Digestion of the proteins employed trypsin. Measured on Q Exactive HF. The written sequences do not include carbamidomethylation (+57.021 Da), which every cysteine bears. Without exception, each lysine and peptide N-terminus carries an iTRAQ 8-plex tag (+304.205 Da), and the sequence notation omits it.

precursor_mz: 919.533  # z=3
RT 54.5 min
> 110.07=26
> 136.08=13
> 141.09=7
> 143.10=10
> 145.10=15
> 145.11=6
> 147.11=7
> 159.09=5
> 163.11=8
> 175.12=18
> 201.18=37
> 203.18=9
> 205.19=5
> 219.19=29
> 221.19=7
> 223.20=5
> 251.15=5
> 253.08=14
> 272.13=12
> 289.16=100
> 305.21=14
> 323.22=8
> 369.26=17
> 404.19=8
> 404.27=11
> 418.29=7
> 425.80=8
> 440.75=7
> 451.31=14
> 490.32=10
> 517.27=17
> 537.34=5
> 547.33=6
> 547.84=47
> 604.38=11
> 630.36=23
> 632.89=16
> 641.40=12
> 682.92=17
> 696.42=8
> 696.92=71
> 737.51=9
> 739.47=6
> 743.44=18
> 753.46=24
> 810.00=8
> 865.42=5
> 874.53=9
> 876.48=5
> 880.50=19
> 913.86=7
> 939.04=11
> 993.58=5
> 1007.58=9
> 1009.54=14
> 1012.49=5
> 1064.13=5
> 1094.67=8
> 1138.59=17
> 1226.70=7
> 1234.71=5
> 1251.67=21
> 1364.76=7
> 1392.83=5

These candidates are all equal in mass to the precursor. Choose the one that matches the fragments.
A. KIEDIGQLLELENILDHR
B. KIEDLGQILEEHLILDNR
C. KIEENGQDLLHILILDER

Answer: B

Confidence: firm, 99%
Peak identities:
m/z 110.07: Imm-H
m/z 175.12: y1
m/z 251.15: int(HL)
m/z 272.13: y2-NH3
m/z 289.16: y2
m/z 369.26: b1++
m/z 404.19: y3
m/z 425.80: b2++
m/z 440.75: y7++
m/z 490.32: b3++
m/z 517.27: y4
m/z 547.84: b4++
m/z 604.38: b5++
m/z 630.36: y5
m/z 632.89: b6++
m/z 696.92: b7++
m/z 737.51: b1
m/z 743.44: y6
m/z 753.46: b8++
m/z 810.00: b9++
m/z 874.53: b10++
m/z 880.50: y7
m/z 913.86: parent-NH3+++
m/z 939.04: b11++
m/z 1007.58: b12++
m/z 1009.54: y8
m/z 1064.13: b13++
m/z 1094.67: b4
m/z 1138.59: y9
m/z 1234.71: b16++
m/z 1251.67: y10
m/z 1364.76: y11
m/z 1392.83: b7